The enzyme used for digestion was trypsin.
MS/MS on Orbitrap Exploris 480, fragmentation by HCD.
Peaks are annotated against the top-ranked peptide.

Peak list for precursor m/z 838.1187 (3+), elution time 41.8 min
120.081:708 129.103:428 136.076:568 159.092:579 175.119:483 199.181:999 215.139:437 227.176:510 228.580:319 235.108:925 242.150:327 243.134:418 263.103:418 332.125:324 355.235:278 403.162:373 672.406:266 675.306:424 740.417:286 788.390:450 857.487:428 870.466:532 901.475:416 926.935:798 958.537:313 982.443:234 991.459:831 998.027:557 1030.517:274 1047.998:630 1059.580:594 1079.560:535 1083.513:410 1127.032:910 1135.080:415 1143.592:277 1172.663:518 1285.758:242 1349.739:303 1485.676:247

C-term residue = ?
R, arginine.

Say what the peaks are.
136.076 immonium Y; 175.119 y1; 199.181 a2; 227.176 b2; 355.235 b3; 672.406 y6; 740.417 y13++; 857.487 y8; 958.537 y9; 998.027 y18++; 1059.580 y10; 1079.560 y19++; 1135.080 y20-NH3++; 1143.592 y20++; 1172.663 y11; 1285.758 y12

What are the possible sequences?
LLQYSDALEH(+57.02)LLTTGQGVVLER
How sure: 0.90